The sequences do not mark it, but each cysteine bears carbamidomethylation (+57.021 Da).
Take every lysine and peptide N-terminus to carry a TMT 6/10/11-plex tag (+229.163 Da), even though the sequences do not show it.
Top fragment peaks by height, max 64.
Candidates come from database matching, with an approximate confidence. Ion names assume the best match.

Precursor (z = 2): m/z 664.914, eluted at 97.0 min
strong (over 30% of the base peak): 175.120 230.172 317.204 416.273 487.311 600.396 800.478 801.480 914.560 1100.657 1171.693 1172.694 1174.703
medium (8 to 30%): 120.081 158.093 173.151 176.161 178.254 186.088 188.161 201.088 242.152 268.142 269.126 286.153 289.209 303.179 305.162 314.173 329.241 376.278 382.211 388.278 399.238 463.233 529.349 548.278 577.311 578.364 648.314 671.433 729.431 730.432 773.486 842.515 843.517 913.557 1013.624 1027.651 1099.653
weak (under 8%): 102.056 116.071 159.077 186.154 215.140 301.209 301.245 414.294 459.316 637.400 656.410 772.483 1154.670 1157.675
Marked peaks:
y1 +R 175.120
y2 +Q 303.179
y4 +IL 529.349
y6 +AE 729.431
y7 +I 842.515
b1 +S 317.204
b2 +V 416.273
b3 +A 487.311
b4 +I 600.396
b5 +A 671.433
b6 +E 800.478
b7 +I 913.557
y1-NH3 158.093
y2-NH3 286.153
y3-NH3 399.238
a1 289.209
a2 388.278
a3 459.316
a6 772.483
internal IAE 314.173
imm. E 102.056
intact tag 230.172
Best candidate: SVAIAEILQR
P(correct): 0.99
Modifications: only the fixed ones
Molecular formula: C56[13C]4H106N15[15N]O17
Calculated monoisotopic mass: 1327.8026 Da
Intensity explained: 42%
Bonds covered: 9 of 9
Source protein: Anaerobic ribonucleoside-triphosphate reductase-activating protein (Dhaf_0350, B8G1P4)
Observed mass: 1327.813 Da
Stretches of unproven order: none

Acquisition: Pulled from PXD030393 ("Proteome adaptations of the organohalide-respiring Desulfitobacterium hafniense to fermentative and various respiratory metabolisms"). Sample organism: Desulfitobacterium hafniense DCB-2. Sample details: strain: DCB-2; material: cells; extract: OFF-Gel peptide fraction; fraction: 07. Proteolysis was carried out with trypsin. Run on Orbitrap Fusion Lumos, fragmented with HCD.